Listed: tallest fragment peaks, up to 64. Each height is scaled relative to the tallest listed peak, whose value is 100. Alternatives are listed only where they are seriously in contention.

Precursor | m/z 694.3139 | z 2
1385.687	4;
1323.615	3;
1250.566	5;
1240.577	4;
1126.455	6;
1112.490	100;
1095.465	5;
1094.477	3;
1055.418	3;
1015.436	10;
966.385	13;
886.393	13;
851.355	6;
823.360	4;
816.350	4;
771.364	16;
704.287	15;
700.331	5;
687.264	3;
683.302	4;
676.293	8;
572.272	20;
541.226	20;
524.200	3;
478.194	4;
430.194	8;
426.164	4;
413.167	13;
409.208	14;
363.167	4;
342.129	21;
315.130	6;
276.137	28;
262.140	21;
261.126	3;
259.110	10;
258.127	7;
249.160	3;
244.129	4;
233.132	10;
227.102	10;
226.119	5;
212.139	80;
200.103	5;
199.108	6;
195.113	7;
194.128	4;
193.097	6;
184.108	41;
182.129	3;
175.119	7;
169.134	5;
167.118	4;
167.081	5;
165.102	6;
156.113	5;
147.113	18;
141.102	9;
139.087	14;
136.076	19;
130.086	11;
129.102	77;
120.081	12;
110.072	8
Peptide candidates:
- M[Oxidation]KPEDAQYFDK 99%
Modified residues: oxidation on M1
Molecular formula: C61H90N14O21S
Monoisotopic mass: 1386.6126 Da
Error: +0.5 ppm
Cleavages seen: 10 of 10
Cleavage: one end was not made by the enzyme
Order not shown by the fragments: none
Annotation:
- imm. F, 120.081
- y1-H2O, 129.102
- y1-NH3, 130.086
- imm. Y, 136.076
- y1, 147.113
- internal PE-CO, 199.108
- internal AQ, 200.103
- b2-CH4SO, 212.139
- internal PE, 227.102
- y2-H2O, 244.129
- b2-H2O, 258.127
- b2-NH3, 259.110
- y2, 262.140
- b2, 276.137
- internal DAQ, 315.130
- internal PED, 342.129
- internal AQY, 363.167
- y3, 409.208
- internal PEDA, 413.167
- internal YFD, 426.164
- internal DAQY, 478.194
- internal PEDAQ, 541.226
- y4, 572.272
- y5-NH3, 683.302
- y5, 700.331
- internal PEDAQY, 704.287
- y6, 771.364
- b7, 816.350
- y7, 886.393
- y8, 1015.436
- y9-H2O, 1094.477
- y9-NH3, 1095.465
- y9, 1112.490
- y10, 1240.577

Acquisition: Species listed for the study: Spodoptera frugiperda and Trichoplusia ni. Sample conditions: strain: Sf21; material: cells; extract: tryptic peptides, high pH reversed-phase prefractionated; method: MaxQuant Andromeda peak list, HCD FTMS. Digestion protease: trypsin. Fragment peaks have been charge-reduced to 1+ wherever their charge could be determined.